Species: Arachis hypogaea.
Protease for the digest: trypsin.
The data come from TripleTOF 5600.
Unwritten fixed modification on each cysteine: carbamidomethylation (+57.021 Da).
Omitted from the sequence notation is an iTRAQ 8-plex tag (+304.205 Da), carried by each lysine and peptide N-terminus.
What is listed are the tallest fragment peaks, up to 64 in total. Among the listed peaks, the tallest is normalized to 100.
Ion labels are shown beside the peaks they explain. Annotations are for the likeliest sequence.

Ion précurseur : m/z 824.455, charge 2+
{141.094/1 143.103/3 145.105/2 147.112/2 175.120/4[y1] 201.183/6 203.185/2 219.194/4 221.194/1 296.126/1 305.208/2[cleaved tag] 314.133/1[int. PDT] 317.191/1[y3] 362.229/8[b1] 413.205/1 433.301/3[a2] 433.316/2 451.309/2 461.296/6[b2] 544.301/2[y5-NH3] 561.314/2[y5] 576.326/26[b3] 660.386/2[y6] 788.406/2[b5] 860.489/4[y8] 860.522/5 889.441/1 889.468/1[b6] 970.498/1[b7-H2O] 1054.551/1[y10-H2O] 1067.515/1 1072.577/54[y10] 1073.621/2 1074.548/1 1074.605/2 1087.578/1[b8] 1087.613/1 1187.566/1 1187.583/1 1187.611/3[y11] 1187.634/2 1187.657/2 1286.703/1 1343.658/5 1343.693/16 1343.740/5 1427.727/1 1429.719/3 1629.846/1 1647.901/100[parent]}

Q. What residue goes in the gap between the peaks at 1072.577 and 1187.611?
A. The match is aspartate (D): gap 115.034, residue mass 115.027.

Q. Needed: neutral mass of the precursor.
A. Neutral mass = 2 × (m/z − 1.00728) = 1646.895 Da.

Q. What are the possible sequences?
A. GVDPDTVVLMAAR
Probability: 0.99